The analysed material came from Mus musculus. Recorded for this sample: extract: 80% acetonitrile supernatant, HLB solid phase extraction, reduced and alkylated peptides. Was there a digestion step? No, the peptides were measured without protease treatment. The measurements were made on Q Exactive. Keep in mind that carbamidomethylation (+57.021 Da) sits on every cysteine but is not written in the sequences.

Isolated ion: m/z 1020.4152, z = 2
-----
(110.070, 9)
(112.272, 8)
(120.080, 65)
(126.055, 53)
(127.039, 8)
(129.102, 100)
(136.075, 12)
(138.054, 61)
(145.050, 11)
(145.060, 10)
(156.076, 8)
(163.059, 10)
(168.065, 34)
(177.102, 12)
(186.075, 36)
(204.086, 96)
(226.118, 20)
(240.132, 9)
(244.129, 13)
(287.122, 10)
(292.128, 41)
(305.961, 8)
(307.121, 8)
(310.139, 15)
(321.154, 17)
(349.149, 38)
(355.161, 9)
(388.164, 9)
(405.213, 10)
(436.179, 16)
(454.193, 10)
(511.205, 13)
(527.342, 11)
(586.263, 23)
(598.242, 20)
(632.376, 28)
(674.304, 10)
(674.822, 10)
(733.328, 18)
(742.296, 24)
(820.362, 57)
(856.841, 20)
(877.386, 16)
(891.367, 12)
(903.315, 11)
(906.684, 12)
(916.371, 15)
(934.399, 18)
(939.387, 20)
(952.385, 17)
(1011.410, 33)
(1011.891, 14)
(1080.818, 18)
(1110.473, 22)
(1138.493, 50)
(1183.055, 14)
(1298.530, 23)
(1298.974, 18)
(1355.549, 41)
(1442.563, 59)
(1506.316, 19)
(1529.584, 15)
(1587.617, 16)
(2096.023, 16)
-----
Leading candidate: SGGGGGGRFSGGGFCGSSGSGFGS
Reliability: 99%
Alternative assignments: none found
Elemental formula: C82H118N28O32S
Calculated mass: 2038.8188 Da
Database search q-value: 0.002
Source protein: Keratin, type II cytoskeletal 1 (Krt1, P04104)
Residues: 42-65
Precursor neutral mass: 2038.816 Da
Stretches of unproven order: S1-G2, G5-R8, G13-F14, S20-G21, G23-S24
Identified fragments: {"immonium F": 120.08, "b(2)": 145.06, "y(3)-H2O": 292.13, "y(3)": 310.14, "y(4)-H2O": 349.15, "y(5)-H2O": 436.18, "y(5)": 454.19, "y(6)": 511.21, "b(8)": 586.26, "y(7)": 598.24, "b(9)": 733.33, "y(9)": 742.30, "b(10)": 820.36, "b(21)-H2O++": 856.84, "b(11)": 877.39, "y(20)++": 891.37, "b(12)": 934.40, "b(22)++": 939.39, "precursor-H2O++": 1011.41, "precursor-NH3++": 1011.89, "b(14)": 1138.49, "b(15)": 1298.53, "b(16)": 1355.55, "b(17)": 1442.56, "b(18)": 1529.58}